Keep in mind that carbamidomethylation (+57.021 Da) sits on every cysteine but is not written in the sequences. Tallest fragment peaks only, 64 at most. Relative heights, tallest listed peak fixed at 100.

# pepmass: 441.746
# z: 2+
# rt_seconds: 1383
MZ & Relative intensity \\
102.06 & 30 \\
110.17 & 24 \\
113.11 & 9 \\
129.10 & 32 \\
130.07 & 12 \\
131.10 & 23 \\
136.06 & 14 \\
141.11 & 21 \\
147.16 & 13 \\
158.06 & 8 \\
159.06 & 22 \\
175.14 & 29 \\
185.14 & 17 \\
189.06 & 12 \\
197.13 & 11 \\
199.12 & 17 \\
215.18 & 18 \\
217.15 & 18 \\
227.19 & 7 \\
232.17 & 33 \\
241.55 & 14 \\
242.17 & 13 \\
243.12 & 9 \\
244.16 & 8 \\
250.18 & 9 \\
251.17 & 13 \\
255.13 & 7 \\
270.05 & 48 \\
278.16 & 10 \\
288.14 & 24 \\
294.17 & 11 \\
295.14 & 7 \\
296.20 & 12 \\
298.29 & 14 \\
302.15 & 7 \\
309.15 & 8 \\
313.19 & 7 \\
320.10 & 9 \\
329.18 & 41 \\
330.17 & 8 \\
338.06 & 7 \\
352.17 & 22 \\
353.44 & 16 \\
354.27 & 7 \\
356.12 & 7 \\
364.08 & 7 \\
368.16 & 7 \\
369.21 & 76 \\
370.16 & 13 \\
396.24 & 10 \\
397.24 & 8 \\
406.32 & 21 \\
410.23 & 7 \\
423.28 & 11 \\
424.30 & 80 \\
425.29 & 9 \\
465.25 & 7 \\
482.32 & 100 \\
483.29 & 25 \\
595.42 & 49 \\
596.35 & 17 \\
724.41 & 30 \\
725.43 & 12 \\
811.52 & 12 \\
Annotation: y1 at 175.14, y2 at 232.17, y3 at 369.21, y4 at 482.32, y5 at 595.42, y5^2 at 298.29, y6 at 724.41, y7 at 811.52, y7^2 at 406.32, b2 at 159.06, b3 at 288.14, y2-NH3 at 215.18, y3-NH3 at 352.17, y4-NH3 at 465.25, b2-H2O at 141.11, b3-H2O at 270.05, a2 at 131.10, H immonium at 110.17, y3 M+1 at 370.16, y4 M+1 at 483.29, y5 M+1 at 596.35, y6 M+1 at 725.43
Best match: ASEILHGR
Est. probability: 0.99
PTMs: none
Formula: C37H63N13O12
Theoretical neutral mass: 881.4719 Da
Source protein: ATP-dependent Clp protease subunit, heat shock protein 78 (HSP78), putative (10C8.315, Q587G1)
Precursor neutral mass: 881.477 Da
Order not fixed by the main ion series: none

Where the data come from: Organism(s): Trypanosoma brucei. Recorded for this sample: strain: procyclic form 29-13; material: mitochondrial extract; extract: streptavidin pulldown of biotinylated proteins; genotype: RESC6-TurboID, RESC14 RNAi. Proteins were subjected to digestion with trypsin. Instrument: Orbitrap Fusion Lumos (fragmentation by HCD). Fragment tolerance: 0.5 m/z.